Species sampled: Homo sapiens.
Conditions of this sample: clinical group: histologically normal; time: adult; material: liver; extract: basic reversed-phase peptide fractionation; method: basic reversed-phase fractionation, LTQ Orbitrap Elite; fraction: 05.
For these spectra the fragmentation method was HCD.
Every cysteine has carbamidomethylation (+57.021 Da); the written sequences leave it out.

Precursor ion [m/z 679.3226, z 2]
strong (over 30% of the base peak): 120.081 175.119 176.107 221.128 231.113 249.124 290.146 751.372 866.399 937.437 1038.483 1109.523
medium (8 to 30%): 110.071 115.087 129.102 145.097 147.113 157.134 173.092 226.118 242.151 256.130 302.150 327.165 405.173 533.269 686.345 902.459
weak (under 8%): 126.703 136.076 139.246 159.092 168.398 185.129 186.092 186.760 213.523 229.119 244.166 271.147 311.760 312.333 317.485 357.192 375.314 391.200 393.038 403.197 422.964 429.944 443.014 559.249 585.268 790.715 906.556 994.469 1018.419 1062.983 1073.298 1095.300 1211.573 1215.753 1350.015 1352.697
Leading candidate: FTATADAFKDDR
Assignment confidence: 0.99
Modifications: none
Formula: C59H88N16O21
Error: -0.3 ppm
Explained intensity: 68%
Bonds covered: 9 of 11
Organism: Homo sapiens
Observed mass: 1356.631 Da
Ions assigned:
175.119	y1
290.146	y2
405.173	y3
533.269	y4
751.372	y6
866.399	y7
937.437	y8
1038.483	y9
1109.523	y10
249.124	b2
231.113	b2-H2O
302.150	b3-H2O
403.197	b4-H2O
221.128	a2
145.097	int(TA-CO)
173.092	int(TA)
391.200	int(FKD)
120.081	immonium F